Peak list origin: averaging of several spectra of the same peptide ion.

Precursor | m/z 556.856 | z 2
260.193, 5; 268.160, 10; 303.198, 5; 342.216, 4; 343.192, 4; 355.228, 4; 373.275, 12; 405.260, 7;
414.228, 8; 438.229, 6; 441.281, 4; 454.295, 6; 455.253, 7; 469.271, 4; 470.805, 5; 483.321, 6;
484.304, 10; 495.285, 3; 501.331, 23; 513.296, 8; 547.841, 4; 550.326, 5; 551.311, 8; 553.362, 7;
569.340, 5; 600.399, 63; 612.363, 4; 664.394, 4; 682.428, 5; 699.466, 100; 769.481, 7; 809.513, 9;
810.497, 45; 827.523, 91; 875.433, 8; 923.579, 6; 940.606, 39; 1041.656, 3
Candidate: ATLQVVQLLK 0.99
Theoretical neutral mass: 1111.6965 Da
Intensity explained: 84%
Order not fixed by the main ion series: L9-K10
Identified fragments:
260.193, 5 = y2; 268.160, 10 = b3-H2O; 303.198, 5 = none; 342.216, 4 = none; 343.192, 4 = internal-TLQ; 355.228, 4 = internal-QLL; 373.275, 12 = y3; 405.260, 7 = none;
414.228, 8 = b4; 438.229, 6 = none; 441.281, 4 = none; 454.295, 6 = internal-VQLL; 455.253, 7 = internal-QVVQ; 469.271, 4 = none; 470.805, 5 = y8^2+; 483.321, 6 = y4-H2O;
484.304, 10 = y4-NH3; 495.285, 3 = b5-H2O; 501.331, 23 = y4; 513.296, 8 = b5; 547.841, 4 = precursor-H2O^2+; 550.326, 5 = none; 551.311, 8 = none; 553.362, 7 = none;
569.340, 5 = none; 600.399, 63 = y5; 612.363, 4 = b6; 664.394, 4 = none; 682.428, 5 = none; 699.466, 100 = y6; 769.481, 7 = none; 809.513, 9 = none;
810.497, 45 = y7-NH3; 827.523, 91 = y7; 875.433, 8 = none; 923.579, 6 = y8-NH3; 940.606, 39 = y8; 1041.656, 3 = y9

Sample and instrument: Sampled organism(s): Zea mays. The method of fragmentation was CID.